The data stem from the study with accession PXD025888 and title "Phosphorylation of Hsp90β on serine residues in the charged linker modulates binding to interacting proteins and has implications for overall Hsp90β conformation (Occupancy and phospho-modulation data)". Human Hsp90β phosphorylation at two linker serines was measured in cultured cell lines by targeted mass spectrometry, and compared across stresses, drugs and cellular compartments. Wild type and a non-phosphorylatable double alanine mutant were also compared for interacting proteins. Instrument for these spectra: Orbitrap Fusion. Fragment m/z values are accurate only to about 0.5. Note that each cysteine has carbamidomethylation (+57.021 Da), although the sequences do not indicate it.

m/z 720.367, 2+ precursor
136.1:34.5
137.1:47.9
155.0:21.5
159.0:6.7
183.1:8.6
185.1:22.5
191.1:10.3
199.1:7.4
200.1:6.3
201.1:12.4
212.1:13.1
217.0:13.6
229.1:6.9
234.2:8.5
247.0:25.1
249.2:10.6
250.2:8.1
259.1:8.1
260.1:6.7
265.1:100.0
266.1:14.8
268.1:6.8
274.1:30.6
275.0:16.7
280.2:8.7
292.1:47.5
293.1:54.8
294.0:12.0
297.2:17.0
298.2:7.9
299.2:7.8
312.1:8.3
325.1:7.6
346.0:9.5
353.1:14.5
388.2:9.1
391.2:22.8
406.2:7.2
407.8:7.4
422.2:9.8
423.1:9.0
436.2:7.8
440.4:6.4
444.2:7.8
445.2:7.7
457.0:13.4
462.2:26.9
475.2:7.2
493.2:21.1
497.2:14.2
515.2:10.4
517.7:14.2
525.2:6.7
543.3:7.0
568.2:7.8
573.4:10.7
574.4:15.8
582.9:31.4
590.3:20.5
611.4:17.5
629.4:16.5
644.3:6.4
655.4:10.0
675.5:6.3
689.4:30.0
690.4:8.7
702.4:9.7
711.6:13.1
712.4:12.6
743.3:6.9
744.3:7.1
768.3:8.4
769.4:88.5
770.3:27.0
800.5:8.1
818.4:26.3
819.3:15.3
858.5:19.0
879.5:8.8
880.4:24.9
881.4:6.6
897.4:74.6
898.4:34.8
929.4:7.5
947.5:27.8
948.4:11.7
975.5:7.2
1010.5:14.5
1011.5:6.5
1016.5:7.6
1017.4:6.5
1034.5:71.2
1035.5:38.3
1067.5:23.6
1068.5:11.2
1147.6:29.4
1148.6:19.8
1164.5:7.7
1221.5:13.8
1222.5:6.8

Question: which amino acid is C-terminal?
That is arginine (R).

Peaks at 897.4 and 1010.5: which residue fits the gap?
Peak-to-peak difference 113.1; matches leucine or isoleucine (L/I), residue mass 113.1.

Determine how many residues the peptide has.
It has 16 residues.

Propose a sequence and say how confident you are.
AFGPGLQGGSAGSPAR(+10.01) - confident, 99%

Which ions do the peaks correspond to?
185.1: y_1, 191.1: a_2, 201.1: b_2-H2O, 353.1: y_3, 422.2: y_4-H2O, 497.2: y_5, 515.2: a_6, 525.2: b_6-H2O, 543.3: b_6, 568.2: y_6, 582.9: y_13(2+), 611.4: y_14(2+), 655.4: y_7, 711.6: precursor-H2O(2+), 768.3: b_9-NH3, 769.4: y_9, 770.3: y_9 iso1, 880.4: y_10-NH3, 881.4: y_10-NH3 iso1, 897.4: y_10, 898.4: y_10 iso1, 1010.5: y_11, 1011.5: y_11 iso1, 1067.5: y_12, 1068.5: y_12 iso1, 1147.6: y_13-NH3, 1148.6: y_13-NH3 iso1, 1164.5: y_13, 1221.5: y_14, 1222.5: y_14 iso1

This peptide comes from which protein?
Filamin-A (FLNA, P21333), residues 1072 to 1087.

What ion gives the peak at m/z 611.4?
Peak m/z 611.4 -> y_14(2+): the last 14 residues (GPGLQGGSAGSPAR), charge 2+.